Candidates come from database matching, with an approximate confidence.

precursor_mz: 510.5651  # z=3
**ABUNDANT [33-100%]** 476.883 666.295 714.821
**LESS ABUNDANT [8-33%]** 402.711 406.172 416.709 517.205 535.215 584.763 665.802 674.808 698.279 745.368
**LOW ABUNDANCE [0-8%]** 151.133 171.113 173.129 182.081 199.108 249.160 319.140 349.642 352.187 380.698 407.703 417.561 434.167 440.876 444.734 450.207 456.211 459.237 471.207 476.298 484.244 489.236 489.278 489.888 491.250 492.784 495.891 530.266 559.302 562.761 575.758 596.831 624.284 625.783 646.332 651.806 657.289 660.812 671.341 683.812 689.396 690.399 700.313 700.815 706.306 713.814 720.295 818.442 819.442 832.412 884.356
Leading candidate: TPYRQWYESHY (confidence 99%)
Monoisotopic mass: 1528.6735 Da; Precursor mass error: -0.0 ppm; Matched intensity: 69%; Bonds covered: 9 of 10; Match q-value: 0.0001; Organism: Homo sapiens; Observed mass: 1528.673 Da; Stretches of unproven order: R4-Q5
Interpreted peaks: 171.11 a2 | 182.08 y1 | 199.11 b2 | 319.14 y2 | 349.64 y5^2 | 406.17 y3 | 407.70 b6-H2O^2 | 416.71 b6^2 | 476.88 y10^3 | 489.24 b7-H2O^2 | 517.21 y4-H2O | 535.22 y4 | 562.76 b8^2 | 575.76 y8-H2O^2 | 584.76 y8^2 | 646.33 b5 | 657.29 y9-H2O^2 | 665.80 b10-H2O^2 | 666.30 y9^2 | 674.81 b10^2 | 698.28 y5 | 706.31 y10-NH3^2 | 714.82 y10^2 | 832.41 b6 | 884.36 y6

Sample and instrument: The sample was prepared from Homo sapiens. The sample: material: CD34-enriched hematopoietic progenitor cells from mobilized blood; clinical group: benign (no hematological malignancy); extract: HLA class I peptides (W6/32 immunoaffinity); method: nano-LC-MS/MS, Orbitrap Fusion Lumos, CID, positive. Proteolytic digestion was not part of the sample preparation. Fragmentation was done with CID.